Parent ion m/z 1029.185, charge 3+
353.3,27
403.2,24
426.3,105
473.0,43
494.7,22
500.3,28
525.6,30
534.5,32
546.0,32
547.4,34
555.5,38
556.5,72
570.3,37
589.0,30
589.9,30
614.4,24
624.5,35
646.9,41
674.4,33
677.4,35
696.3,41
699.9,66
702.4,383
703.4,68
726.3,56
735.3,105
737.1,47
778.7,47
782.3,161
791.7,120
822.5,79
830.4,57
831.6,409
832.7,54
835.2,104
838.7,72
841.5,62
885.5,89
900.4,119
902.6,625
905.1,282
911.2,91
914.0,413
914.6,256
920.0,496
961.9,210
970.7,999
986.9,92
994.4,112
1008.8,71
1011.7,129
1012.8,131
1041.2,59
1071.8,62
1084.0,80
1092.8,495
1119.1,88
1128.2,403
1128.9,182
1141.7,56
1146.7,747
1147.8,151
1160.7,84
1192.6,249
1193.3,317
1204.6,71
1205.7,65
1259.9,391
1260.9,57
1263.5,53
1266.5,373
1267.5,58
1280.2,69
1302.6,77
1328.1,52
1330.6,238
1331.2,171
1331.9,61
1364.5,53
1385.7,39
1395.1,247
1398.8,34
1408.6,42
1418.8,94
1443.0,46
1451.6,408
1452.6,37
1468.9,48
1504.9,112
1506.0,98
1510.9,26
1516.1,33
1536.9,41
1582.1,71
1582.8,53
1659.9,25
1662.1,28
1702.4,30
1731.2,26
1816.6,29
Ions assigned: 426.3 is y3 +QLR(+10); 555.5 is y4 +E; 702.4 is y5 +F; 831.6 is y6 +E; 902.6 is y7 +A; 1146.7 is y9 +IM; 1259.9 is y10 +I; 1504.9 is y13 +SSA; 1468.9 is b13; 735.3 is b13^2; 791.7 is b14^2 +I; 835.2 is b15^2 +S; 914.0 is b17^2 +SA; 970.7 is b18^2 +I; 1092.8 is b20^2 +IM; 1128.2 is b21^2 +A; 1192.6 is b22^2 +E; 1266.5 is b23^2 +F; 1395.1 is b25^2 +EQ; 1451.6 is b26^2 +L; 885.5 is y7-NH3; 782.3 is b14-H2O^2; 905.1 is b17-H2O^2; 1119.1 is b21-H2O^2; 1330.6 is y11 or b24^2; 703.4 is y5 M+1; 832.7 is y6 M+1; 1147.8 is y9 M+1; 1260.9 is y10 M+1; 1506.0 is y13 M+1
Peptide candidates:
1) TYIFGHK(+8)NPDTDAISSAIIMAEFEQLR(+10) [secure]
PTMs: a heavy SILAC label on K7 and a heavy SILAC label on R27 | Molecular formula: C125[13C]12H211N29[15N]6O43S | Calculated monoisotopic mass: 3084.5345 Da | Cleavages seen: 12 of 26 | From protein: Probable manganese-dependent inorganic pyrophosphatase (ppaC, P65752) | Taxon: Staphylococcus aureus | Precursor neutral mass: 3084.533 Da | Residues the ladder does not order: T1-A13, S16-A17, I19-M20

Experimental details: The sample comes from Staphylococcus aureus subsp. aureus str. Newman. Recorded for this sample: strain: Newman; material: cells; medium: chemically defined medium without methionine; treatment: methionine addition after methionine deprivation; dose: 10 mM methionine. The digestion used trypsin. Fragments were measured at unit resolution, so match them within 0.5 m/z.